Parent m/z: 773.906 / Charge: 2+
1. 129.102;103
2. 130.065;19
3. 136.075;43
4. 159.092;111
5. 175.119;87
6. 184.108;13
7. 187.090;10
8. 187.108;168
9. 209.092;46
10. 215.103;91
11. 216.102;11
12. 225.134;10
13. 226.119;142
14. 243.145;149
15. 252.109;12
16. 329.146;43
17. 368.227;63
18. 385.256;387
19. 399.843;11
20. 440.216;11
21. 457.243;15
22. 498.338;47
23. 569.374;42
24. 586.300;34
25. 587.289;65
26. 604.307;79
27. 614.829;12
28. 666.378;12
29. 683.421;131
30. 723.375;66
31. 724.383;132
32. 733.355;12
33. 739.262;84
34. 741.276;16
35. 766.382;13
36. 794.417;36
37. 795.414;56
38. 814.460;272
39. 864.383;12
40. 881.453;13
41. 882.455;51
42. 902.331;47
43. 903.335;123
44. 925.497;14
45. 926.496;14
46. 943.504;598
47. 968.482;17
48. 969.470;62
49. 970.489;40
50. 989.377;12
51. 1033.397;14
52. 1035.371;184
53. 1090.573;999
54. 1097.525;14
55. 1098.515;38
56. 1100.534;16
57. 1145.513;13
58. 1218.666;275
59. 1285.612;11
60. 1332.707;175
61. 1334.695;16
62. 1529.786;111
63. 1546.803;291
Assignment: DVNKFEMNAIPLR (high, 99%)
Mods: none
Calculated mass: 1545.7973 Da
Bond coverage: 10 of 12
Protein: 28S ribosomal protein S14, mitochondrial (LOC113492911, A0A7E5VDQ9)
Position in protein: 75-87
Protein's organism: Trichoplusia ni
Residues the ladder does not order: D1-V2, P11-L12
Ion assignments:
1. 129.102;103 = unknown
2. 130.065;19 = unknown
3. 136.075;43 = unknown
4. 159.092;111 = unknown
5. 175.119;87 = y1
6. 184.108;13 = unknown
7. 187.090;10 = unknown
8. 187.108;168 = a2
9. 209.092;46 = unknown
10. 215.103;91 = b2
11. 216.102;11 = unknown
12. 225.134;10 = unknown
13. 226.119;142 = unknown
14. 243.145;149 = int NK
15. 252.109;12 = unknown
16. 329.146;43 = b3
17. 368.227;63 = y3-NH3
18. 385.256;387 = y3
19. 399.843;11 = unknown
20. 440.216;11 = b4-NH3
21. 457.243;15 = b4
22. 498.338;47 = y4
23. 569.374;42 = y5
24. 586.300;34 = b5-H2O
25. 587.289;65 = b5-NH3
26. 604.307;79 = b5
27. 614.829;12 = unknown
28. 666.378;12 = unknown
29. 683.421;131 = y6
30. 723.375;66 = unknown
31. 724.383;132 = unknown
32. 733.355;12 = b6
33. 739.262;84 = unknown
34. 741.276;16 = unknown
35. 766.382;13 = unknown
36. 794.417;36 = unknown
37. 795.414;56 = unknown
38. 814.460;272 = y7
39. 864.383;12 = b7
40. 881.453;13 = unknown
41. 882.455;51 = unknown
42. 902.331;47 = unknown
43. 903.335;123 = unknown
44. 925.497;14 = y8-H2O
45. 926.496;14 = y8-H2O isotope
46. 943.504;598 = y8
47. 968.482;17 = unknown
48. 969.470;62 = unknown
49. 970.489;40 = unknown
50. 989.377;12 = unknown
51. 1033.397;14 = unknown
52. 1035.371;184 = unknown
53. 1090.573;999 = y9
54. 1097.525;14 = unknown
55. 1098.515;38 = unknown
56. 1100.534;16 = unknown
57. 1145.513;13 = unknown
58. 1218.666;275 = y10
59. 1285.612;11 = unknown
60. 1332.707;175 = y11
61. 1334.695;16 = unknown
62. 1529.786;111 = unknown
63. 1546.803;291 = precursor

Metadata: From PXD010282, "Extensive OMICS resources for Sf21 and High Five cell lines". Species in the dataset: Spodoptera frugiperda and Trichoplusia ni. The peptides come from proteins digested with trypsin. Note that fragments of known charge are reported as if singly charged.